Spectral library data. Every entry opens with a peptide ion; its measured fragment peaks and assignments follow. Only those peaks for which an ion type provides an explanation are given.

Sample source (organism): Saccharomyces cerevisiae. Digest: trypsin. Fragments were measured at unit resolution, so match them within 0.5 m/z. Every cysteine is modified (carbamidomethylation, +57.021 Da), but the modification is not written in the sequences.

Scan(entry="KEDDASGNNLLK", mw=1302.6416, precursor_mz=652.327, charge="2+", ms2=[
    (373.23, 335, "y3 or b3"),
    (487.42, 308, "y4"),
    (488.25, 553, "b4"),
    (522.97, 248, "b10^2+"),
    (745.34, 975, "y7"),
    (746.50, 547, "y7 isotope"),
    (816.54, 999, "y8"),
    (817.44, 561, "y8 isotope"),
    (931.39, 941, "y9 or b9"),
    (1027.55, 273, "b10-NH3"),
    (1044.25, 465, "b10"),
    (1046.52, 900, "y10"),
    (1047.39, 336, "y10 isotope"),
    (1157.38, 461, "b11"),
    (1175.35, 770, "y11"),
    (1176.15, 241, "y11 isotope")
])
Probability correct: 0.99

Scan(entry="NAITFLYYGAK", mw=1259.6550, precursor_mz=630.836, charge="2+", ms2=[
    (299.16, 249, "b3"),
    (438.27, 228, "y4"),
    (529.36, 201, "y9-H2O^2+ or b5-H2O"),
    (601.19, 506, "y5"),
    (714.38, 244, "y6"),
    (861.34, 331, "y7"),
    (962.45, 999, "y8"),
    (1075.51, 276, "y9")
])
Probability correct: 0.99

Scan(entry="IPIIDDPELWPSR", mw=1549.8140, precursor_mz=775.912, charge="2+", ms2=[
    (262.16, 173, "y2"),
    (359.25, 229, "y3"),
    (545.24, 128, "y4"),
    (552.38, 170, "b5"),
    (658.29, 113, "y5"),
    (667.43, 273, "b6"),
    (719.61, 449, "y12^2+"),
    (884.40, 999, "y7"),
    (885.52, 266, "y7 isotope"),
    (999.23, 138, "y8"),
    (1114.49, 285, "y9"),
    (1115.61, 185, "y9 isotope"),
    (1227.55, 237, "y10"),
    (1228.64, 150, "y10 isotope"),
    (1289.58, 173, "b11"),
    (1290.62, 126, "b11 isotope")
])
Probability correct: 0.99

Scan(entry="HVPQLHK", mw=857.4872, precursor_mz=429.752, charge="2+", ms2=[
    (209.26, 232, "a2"),
    (237.08, 508, "b2"),
    (604.24, 277, "y5-H2O"),
    (622.37, 999, "y5"),
    (712.49, 64, "b6"),
    (721.31, 47, "y6")
])
Probability correct: 0.85

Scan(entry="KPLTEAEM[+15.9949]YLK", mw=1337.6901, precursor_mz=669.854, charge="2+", ms2=[
    (226.30, 256, "b2"),
    (321.29, 793, "b3-H2O"),
    (570.35, 438, "y4"),
    (596.72, 528, "b10^2+ or y10-H2O^2+"),
    (605.96, 642, "y10^2+"),
    (769.40, 328, "b7"),
    (770.38, 424, "y6"),
    (882.39, 318, "y7-NH3"),
    (1000.33, 999, "y8"),
    (1001.30, 460, "y8 isotope"),
    (1113.39, 530, "y9"),
    (1114.42, 272, "y9 isotope"),
    (1192.40, 634, "b10"),
    (1210.38, 691, "y10"),
    (1211.52, 326, "y10 isotope")
])
Probability correct: 0.99